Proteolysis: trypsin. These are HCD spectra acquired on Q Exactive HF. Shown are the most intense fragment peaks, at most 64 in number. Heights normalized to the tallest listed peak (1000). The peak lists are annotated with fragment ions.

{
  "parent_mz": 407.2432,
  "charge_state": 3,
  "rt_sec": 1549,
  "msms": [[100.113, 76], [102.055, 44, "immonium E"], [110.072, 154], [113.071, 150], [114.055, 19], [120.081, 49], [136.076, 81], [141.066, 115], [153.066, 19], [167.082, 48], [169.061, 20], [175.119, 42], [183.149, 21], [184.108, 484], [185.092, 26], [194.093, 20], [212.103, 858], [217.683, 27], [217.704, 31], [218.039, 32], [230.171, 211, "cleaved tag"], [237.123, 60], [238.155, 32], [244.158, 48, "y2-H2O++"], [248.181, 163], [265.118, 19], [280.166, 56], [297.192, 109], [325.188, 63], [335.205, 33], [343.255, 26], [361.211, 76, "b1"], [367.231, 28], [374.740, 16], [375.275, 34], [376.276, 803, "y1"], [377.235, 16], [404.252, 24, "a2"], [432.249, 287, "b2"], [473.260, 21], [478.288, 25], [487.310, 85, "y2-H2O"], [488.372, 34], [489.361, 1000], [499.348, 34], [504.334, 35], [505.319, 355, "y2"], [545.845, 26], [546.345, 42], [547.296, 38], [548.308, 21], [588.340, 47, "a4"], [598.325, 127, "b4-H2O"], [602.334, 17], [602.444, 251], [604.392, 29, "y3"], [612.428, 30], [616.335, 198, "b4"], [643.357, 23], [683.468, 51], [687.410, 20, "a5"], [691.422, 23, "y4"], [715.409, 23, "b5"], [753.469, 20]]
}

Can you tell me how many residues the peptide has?
Residue count: 7.

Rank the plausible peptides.
- (+229.16)-MAPSVEK(+229.16) (confidence 99%)

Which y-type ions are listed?
y1, y2, y3 and y4.

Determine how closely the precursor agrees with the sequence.
Error in ppm: +2.4 (calculated m/z 407.2422).

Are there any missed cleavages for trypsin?
There are none.